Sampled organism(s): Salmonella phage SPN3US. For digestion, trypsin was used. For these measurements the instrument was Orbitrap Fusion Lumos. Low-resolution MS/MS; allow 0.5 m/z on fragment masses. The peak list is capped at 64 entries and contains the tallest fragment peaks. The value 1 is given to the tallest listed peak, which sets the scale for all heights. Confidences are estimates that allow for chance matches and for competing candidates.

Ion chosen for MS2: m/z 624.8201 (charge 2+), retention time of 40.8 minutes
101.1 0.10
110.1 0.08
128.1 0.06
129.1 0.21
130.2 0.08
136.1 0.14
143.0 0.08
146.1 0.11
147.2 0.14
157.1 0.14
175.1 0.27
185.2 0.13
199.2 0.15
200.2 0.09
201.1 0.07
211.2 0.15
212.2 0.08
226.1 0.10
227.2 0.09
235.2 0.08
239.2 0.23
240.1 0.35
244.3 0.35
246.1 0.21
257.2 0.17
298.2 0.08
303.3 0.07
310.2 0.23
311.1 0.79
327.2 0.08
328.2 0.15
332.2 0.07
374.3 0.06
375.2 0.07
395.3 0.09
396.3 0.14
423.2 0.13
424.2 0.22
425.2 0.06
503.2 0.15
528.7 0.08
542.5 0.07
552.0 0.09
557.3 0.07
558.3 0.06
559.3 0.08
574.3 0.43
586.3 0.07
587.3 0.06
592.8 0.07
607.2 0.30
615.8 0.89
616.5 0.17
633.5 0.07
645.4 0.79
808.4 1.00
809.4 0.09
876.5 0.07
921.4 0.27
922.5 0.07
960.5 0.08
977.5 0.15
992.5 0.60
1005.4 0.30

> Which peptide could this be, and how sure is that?
1. QQALYAAQEAR (prob. 0.99)

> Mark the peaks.
101.1 (a1); 136.1 (Imm-Y); 157.1 (y1-H2O); 175.1 (y1); 239.2 (b2-H2O); 240.1 (b2-NH3); 246.1 (y2); 257.2 (b2); 310.2 (b3-H2O); 311.1 (b3-NH3); 328.2 (b3); 375.2 (y3); 423.2 (b4-H2O); 424.2 (b4-NH3); 425.2 (b4-NH3 M+1); 503.2 (y4); 557.3 (y5-NH3); 574.3 (y5); 586.3 (b5-H2O); 615.8 (precursor-H2O²⁺); 645.4 (y6); 808.4 (y7); 809.4 (y7 M+1); 921.4 (y8); 922.5 (y8 M+1); 992.5 (y9)

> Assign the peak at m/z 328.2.
It is b3 at m/z 328.2: the first 3 residues (QQA), charge 1+.

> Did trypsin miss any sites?
No.